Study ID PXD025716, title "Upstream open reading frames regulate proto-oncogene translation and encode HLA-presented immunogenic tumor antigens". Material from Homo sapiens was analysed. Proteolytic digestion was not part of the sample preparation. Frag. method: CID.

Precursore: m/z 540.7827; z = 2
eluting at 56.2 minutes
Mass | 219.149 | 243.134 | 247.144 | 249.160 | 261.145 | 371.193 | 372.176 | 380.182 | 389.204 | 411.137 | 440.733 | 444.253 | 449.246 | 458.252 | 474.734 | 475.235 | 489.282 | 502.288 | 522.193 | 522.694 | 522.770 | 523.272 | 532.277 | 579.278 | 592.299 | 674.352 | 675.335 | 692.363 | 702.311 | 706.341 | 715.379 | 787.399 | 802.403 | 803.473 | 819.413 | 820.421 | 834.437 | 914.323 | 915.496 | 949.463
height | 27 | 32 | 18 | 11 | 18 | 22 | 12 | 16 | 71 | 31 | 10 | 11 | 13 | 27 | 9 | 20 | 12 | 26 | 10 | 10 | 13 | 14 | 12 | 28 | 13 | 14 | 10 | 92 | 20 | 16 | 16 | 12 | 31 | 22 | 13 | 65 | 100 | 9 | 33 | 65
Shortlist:
#1 VYTTNIQEL (confidence 99%)
Precursor error: +0.9 ppm
Share of listed intensity explained: 48%
Source protein: Leupaxin (LPXN, O60711)
Residues: 61-69
Protein's organism: Homo sapiens
Peak labels: 243.134 = y2-H2O; 261.145 = y2; 371.193 = y3-H2O; 372.176 = y3-NH3; 389.204 = y3; 502.288 = y4; 579.278 = b5; 674.352 = b6-H2O; 675.335 = b6-NH3; 692.363 = b6; 802.403 = b7-H2O; 820.421 = b7; 949.463 = b8
Likely co-fragmented peptide: FVKNPESLF (2+, m/z 540.79): 247.144 = b2; 489.282 = b4; 592.299 = y5; 706.341 = y6; 715.379 = b6; 834.437 = y7; 915.496 = b8